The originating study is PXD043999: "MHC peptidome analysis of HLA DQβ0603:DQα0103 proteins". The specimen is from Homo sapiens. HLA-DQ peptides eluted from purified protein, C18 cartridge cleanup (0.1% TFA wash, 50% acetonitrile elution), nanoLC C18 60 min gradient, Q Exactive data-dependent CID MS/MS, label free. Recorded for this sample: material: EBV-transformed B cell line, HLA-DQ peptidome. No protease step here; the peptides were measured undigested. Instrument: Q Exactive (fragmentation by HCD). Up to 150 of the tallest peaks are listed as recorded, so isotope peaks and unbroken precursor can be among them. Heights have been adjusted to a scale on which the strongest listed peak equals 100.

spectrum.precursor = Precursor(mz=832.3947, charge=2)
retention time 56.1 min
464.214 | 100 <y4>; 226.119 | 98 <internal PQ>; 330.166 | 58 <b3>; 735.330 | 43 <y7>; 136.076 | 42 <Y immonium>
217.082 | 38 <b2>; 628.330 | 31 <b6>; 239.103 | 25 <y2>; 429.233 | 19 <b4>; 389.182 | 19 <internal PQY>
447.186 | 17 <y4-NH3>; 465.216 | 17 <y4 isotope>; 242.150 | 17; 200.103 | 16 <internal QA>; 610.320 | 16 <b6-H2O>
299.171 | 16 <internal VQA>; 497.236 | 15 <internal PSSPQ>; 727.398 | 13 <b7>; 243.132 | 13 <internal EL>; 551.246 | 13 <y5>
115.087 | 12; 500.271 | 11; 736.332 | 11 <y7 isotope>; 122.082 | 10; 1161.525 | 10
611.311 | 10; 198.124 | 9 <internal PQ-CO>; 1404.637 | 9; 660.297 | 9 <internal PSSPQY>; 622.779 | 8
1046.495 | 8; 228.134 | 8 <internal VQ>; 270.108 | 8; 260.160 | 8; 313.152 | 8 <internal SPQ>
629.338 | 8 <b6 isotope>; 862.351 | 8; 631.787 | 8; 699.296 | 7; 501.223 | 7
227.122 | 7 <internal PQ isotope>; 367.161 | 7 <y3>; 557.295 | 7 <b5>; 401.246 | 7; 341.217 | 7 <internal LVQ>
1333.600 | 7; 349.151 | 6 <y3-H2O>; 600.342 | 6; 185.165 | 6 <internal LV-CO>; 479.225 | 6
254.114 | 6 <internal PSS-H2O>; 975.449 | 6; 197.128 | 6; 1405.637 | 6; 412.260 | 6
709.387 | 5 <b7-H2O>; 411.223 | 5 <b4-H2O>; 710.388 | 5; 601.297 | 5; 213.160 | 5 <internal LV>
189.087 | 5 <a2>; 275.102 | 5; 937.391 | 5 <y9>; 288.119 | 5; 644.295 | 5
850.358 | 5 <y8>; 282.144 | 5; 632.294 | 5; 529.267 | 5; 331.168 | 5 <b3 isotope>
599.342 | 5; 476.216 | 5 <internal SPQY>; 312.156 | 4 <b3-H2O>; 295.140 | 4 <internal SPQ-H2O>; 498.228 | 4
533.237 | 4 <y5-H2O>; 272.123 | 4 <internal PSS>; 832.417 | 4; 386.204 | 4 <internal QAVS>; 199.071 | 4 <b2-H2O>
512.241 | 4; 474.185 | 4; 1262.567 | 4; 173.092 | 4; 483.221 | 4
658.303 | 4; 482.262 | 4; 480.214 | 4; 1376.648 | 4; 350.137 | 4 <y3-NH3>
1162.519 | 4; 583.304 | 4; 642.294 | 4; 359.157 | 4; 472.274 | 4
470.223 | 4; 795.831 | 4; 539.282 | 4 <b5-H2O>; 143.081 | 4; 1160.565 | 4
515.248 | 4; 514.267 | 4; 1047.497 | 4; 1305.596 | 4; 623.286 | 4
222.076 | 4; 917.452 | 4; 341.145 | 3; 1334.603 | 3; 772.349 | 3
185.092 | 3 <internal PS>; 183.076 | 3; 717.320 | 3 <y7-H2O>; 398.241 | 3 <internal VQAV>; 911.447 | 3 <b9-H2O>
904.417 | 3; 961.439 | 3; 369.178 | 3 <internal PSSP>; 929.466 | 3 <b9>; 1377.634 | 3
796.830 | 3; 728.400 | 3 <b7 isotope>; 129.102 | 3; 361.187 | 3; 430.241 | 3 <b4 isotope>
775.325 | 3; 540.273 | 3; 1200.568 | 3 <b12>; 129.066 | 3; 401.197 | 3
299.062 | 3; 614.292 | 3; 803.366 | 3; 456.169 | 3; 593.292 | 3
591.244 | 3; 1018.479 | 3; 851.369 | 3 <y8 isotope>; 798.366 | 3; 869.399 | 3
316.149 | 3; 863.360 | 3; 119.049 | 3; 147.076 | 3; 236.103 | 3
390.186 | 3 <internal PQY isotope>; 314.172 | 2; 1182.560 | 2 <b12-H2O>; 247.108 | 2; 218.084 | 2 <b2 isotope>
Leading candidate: SELVQAVSDPSSPQYG
Estimated confidence: 99%
Not ruled out: none found
Modifications: none
Chemical formula: C71H110N18O28
Explained intensity: 66%
Bonds covered: 12 of 15
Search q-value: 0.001
Organism: Homo sapiens